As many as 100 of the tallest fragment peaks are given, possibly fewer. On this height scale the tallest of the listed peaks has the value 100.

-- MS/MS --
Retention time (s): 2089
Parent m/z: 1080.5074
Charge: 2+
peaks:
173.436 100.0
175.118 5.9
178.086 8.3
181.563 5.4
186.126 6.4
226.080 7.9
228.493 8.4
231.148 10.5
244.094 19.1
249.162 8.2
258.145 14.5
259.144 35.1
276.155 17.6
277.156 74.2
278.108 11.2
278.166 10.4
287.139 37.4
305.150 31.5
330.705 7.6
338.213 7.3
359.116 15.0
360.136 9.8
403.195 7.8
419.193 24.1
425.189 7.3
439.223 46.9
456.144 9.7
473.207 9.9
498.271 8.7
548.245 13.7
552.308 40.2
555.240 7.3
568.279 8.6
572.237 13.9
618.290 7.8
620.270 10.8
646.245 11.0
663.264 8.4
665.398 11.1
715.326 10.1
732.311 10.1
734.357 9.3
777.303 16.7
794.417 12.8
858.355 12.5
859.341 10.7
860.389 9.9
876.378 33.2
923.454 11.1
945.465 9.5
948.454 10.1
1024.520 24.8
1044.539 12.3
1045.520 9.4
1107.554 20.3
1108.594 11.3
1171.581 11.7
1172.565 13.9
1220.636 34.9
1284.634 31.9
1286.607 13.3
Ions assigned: {"244.09": "int. NE", "258.15": "y2-H2O", "276.16": "y2", "277.16": "a2", "287.14": "b2-H2O", "305.15": "b2", "419.19": "b3", "439.22": "y3", "548.25": "b4", "552.31": "y4", "646.25": "b5-NH3", "663.26": "b5", "665.40": "y5", "777.30": "b6", "794.42": "y6", "858.36": "b7-H2O", "859.34": "b7-NH3", "876.38": "b7", "923.45": "y7", "1024.52": "y8", "1107.55": "y9-CH4SO", "1220.64": "y10-CH4SO", "1284.63": "y10"}
Top hit: [Acetyl]-VYNEDNVLM[Oxidation]TEEILYEK
Estimated confidence: probable
Mods: acetylation on the N-terminus and oxidation on M9
Chemical formula: C95H146N20O35S
Precursor mass error: +1.0 ppm
Explained intensity: 54%
Cleavages seen: 13 of 16
Protein: MORN repeat protein (HMPREF0397_0213, D5RAH8)
Residues: 237-253
Neutral mass: 2159.000 Da
Stretches of unproven order: V1-Y2, L8-M9, E16-K17

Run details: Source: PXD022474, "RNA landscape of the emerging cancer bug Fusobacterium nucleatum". The sample is from Fusobacterium nucleatum subsp. nucleatum ATCC 23726. Experimental condition: strain: ATCC 23726. Enzymatic digestion was performed using trypsin. These are HCD spectra acquired on Orbitrap Fusion.